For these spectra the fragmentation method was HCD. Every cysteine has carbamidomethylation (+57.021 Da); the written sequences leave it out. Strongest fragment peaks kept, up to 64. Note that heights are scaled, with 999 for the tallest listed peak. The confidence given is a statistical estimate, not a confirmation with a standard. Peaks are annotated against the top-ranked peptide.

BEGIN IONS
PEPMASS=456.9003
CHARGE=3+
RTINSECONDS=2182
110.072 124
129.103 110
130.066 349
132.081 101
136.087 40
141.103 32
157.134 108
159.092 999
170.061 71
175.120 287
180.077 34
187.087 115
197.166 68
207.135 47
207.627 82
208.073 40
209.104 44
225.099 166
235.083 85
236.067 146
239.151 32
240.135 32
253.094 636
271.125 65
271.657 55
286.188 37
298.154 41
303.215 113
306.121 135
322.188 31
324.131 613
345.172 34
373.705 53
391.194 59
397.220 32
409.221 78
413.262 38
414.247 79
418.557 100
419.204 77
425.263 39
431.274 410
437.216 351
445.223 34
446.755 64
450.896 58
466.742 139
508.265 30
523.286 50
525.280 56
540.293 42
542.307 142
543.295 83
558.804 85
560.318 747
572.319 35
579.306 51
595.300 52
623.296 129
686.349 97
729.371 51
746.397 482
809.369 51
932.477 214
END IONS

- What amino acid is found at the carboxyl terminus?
  Arginine [R].

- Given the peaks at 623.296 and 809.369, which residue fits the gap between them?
  The gap is 186.073, which matches tryptophan (W), residue mass 186.079.

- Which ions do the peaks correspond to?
  imm(H) at 110.072, imm(W) at 159.092, y1 at 175.120, y3-NH3²⁺ at 207.627, HA internal at 209.104, a2 at 225.099, b2-H2O at 235.083, b2 at 253.094, y4-H2O²⁺ at 271.657, y2-NH3 at 286.188, y2 at 303.215, b3-H2O at 306.121, HAI internal at 322.188, b3 at 324.131, y5²⁺ at 373.705, a4 at 409.221, y3-H2O at 413.262, y3-NH3 at 414.247, y9³⁺ at 418.557, b4-H2O at 419.204, y3 at 431.274, b4 at 437.216, precursor-H2O³⁺ at 450.896, y6²⁺ at 466.742, HAIW internal at 508.265, y7²⁺ at 523.286, y4-H2O at 542.307, y4-NH3 at 543.295, y8²⁺ at 558.804, y4 at 560.318, a5 at 595.300, b5 at 623.296, y5-NH3 at 729.371, y5 at 746.397, b6 at 809.369, y6 at 932.477

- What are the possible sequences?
  DHAIWWEQKR [0.99]